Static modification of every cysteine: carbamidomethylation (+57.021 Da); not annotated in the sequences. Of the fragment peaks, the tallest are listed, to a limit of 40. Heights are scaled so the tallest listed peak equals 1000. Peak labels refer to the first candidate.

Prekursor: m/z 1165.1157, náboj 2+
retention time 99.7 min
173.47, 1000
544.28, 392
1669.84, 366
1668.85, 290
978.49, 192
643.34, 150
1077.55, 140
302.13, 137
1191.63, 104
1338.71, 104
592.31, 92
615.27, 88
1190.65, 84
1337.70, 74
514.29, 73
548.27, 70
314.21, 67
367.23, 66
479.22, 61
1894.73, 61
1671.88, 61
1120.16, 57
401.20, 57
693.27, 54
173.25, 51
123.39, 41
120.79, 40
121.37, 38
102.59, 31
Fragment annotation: y5 = 544.28, y6 = 643.34, y9 = 978.49, y10 = 1077.55, y11 = 1190.65, y12 = 1337.70, y15 = 1668.85, b3 = 314.21, b5 = 514.29, b4-18 = 367.23, int TAE = 302.13, int PSFFL = 592.31, y12 iso1 = 1338.71
Suggested sequence: VITAEFPSFFLVTAYVPNASR
ID confidence: highly likely, 90%
PTMs: none; Elemental formula: C111H165N25O30; Intensity explained: 46%; Backbone bonds with an ion: 9 of 20; Source protein: DNA-(Apurinic or apyrimidinic site) endonuclease (H4Q32_021898, A0ABQ8MRV7); Position in protein: 150-170; Measured neutral mass: 2328.217 Da

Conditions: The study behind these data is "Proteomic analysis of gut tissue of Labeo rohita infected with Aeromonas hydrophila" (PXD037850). The origin of the sample is Labeo rohita. Conditions of this sample: material: intestine tissue; treatment: vehicle (PBS injection); time: 48 hours post infection. Digestion was done with trypsin. Instrument and fragmentation method: Orbitrap Fusion, HCD.